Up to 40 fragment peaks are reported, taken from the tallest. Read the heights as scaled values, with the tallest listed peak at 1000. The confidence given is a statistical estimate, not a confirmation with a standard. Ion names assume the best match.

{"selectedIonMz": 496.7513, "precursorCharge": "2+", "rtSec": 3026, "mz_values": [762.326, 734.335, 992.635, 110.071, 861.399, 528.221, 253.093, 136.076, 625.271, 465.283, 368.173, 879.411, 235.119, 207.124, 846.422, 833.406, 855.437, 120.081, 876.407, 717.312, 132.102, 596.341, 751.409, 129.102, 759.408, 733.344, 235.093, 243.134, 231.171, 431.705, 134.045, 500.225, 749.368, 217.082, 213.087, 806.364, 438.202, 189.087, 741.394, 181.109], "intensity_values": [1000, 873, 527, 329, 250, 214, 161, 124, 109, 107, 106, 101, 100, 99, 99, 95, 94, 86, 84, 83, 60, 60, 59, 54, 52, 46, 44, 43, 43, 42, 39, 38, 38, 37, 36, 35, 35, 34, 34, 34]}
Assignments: y(1) 132.102; y(2) 231.171; y(4) 465.283; y(7) 855.437; b(2) 253.093; b(4) 528.221; b(5) 625.271; b(6) 762.326; b(7) 861.399; a(4) 500.225; a(6) 734.335; a(7) 833.406; internal PH-CO 207.124; internal PH 235.119; immonium H 110.071; immonium F 120.081
Best hit: HDFQPHVI [99%]
Chemical formula: C46H65N13O12
Error: +0.5 ppm
Matched intensity: 66%
Bond coverage: 6 of 7
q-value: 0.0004
Precursor neutral mass: 991.488 Da

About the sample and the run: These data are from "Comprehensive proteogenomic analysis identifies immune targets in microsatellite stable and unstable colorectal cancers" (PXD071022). Species of origin: Homo sapiens. Recorded for this sample: material: primary tumor tissue (large intestine); clinical group: colorectal adenocarcinoma; extract: HLA class I peptides (W6/32 immunoprecipitation). No protease was used to prepare these peptides. Instrument of acquisition: Orbitrap Ascend.